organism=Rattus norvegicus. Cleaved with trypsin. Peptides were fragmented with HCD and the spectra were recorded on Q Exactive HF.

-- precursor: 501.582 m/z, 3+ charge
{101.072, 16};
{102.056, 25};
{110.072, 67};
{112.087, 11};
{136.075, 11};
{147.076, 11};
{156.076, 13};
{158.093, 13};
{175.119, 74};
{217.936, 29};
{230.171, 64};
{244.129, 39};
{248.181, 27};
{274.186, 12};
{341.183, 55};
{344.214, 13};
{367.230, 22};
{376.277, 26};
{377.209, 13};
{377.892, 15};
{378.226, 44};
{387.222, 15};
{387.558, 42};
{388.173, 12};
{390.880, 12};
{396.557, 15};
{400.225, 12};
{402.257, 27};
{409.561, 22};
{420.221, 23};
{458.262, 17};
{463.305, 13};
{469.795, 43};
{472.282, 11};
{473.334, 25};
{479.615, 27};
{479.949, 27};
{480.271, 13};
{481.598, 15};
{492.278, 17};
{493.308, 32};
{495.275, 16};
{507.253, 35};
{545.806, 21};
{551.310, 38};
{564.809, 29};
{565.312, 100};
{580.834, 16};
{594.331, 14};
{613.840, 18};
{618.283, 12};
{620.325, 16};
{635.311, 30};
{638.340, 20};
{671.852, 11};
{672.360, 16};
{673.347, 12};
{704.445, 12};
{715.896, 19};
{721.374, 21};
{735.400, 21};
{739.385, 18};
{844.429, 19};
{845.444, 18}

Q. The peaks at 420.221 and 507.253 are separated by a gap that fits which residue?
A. The match is serine (S): gap 87.032, residue mass 87.032.

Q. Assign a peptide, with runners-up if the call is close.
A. [TMT6plex]-FSSSTEQSSASR
Conf.: 99%

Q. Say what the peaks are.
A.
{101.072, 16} Q immonium;
{102.056, 25} E immonium;
{110.072, 67} ?;
{112.087, 11} R-NH3 immonium;
{136.075, 11} ?;
{147.076, 11} ?;
{156.076, 13} ?;
{158.093, 13} y(1)-NH3;
{175.119, 74} y(1);
{217.936, 29} ?;
{230.171, 64} cleaved tag;
{244.129, 39} ?;
{248.181, 27} ?;
{274.186, 12} ?;
{341.183, 55} ?;
{344.214, 13} ?;
{367.230, 22} ?;
{376.277, 26} ?;
{377.209, 13} ?;
{377.892, 15} ?;
{378.226, 44} ?;
{387.222, 15} ?;
{387.558, 42} ?;
{388.173, 12} ?;
{390.880, 12} ?;
{396.557, 15} ?;
{400.225, 12} ?;
{402.257, 27} ?;
{409.561, 22} ?;
{420.221, 23} y(4);
{458.262, 17} ?;
{463.305, 13} ?;
{469.795, 43} ?;
{472.282, 11} ?;
{473.334, 25} ?;
{479.615, 27} ?;
{479.949, 27} ?;
{480.271, 13} ?;
{481.598, 15} ?;
{492.278, 17} ?;
{493.308, 32} ?;
{495.275, 16} ?;
{507.253, 35} y(5);
{545.806, 21} ?;
{551.310, 38} b(3);
{564.809, 29} ?;
{565.312, 100} ?;
{580.834, 16} ?;
{594.331, 14} ?;
{613.840, 18} ?;
{618.283, 12} y(6)-NH3;
{620.325, 16} b(4)-H2O;
{635.311, 30} y(6);
{638.340, 20} b(4);
{671.852, 11} ?;
{672.360, 16} ?;
{673.347, 12} ?;
{704.445, 12} ?;
{715.896, 19} ?;
{721.374, 21} b(5)-H2O;
{735.400, 21} ?;
{739.385, 18} b(5);
{844.429, 19} ?;
{845.444, 18} ?